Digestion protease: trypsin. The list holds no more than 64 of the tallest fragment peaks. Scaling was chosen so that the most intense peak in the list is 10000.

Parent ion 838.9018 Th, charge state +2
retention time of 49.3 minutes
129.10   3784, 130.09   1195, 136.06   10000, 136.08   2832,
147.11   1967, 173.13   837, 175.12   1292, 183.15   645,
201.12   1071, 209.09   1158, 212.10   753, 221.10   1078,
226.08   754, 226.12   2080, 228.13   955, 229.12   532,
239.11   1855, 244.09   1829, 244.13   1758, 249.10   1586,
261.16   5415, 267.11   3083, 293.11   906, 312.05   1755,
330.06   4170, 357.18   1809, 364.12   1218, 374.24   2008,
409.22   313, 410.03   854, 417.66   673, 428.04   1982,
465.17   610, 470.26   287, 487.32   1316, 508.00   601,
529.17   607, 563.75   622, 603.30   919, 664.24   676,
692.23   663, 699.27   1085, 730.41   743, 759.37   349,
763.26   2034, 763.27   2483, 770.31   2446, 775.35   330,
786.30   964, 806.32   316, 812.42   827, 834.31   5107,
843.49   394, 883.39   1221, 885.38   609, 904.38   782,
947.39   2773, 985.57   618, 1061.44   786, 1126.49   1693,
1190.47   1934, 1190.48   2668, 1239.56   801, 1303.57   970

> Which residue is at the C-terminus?
It is lysine (K).

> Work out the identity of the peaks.
147.11 is y1+ +K, 261.16 is y2+ +N, 374.24 is y3+ +I, 487.32 is y4+ +L, 730.41 is y6+ +NE, 843.49 is y7+ +I, 985.57 is y9+ +AA, 267.11 is b2+ +HE, 529.17 is b4+ +DM(+15.99), 692.23 is b5+ +Y, 763.27 is b6+ +A, 834.31 is b7+ +A, 417.66 is b7++, 947.39 is b8+ +I, 1061.44 is b9+ +N, 1190.48 is b10+ +E, 1303.57 is b11+ +L, 129.10 is y1-H2O+, 130.09 is y1-NH3+, 244.13 is y2-NH3+, 249.10 is b2-H2O+, 364.12 is b3-H2O+, 465.17 is b4-CH4SO+, 699.27 is b6-CH4SO+, 770.31 is b7-CH4SO+, 883.39 is b8-CH4SO+, 1126.49 is b10-CH4SO+, 1239.56 is b11-CH4SO+, 239.11 is a2+, 664.24 is a5+, 806.32 is a7+, 226.08 is internal NE-H2O, 228.13 is internal IN, 244.09 is internal NE, 357.18 is internal INE, 470.26 is internal INEL, 136.08 is imm. Y

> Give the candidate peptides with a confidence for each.
HEDM(+15.99)YAAINELINK
Probability: 99%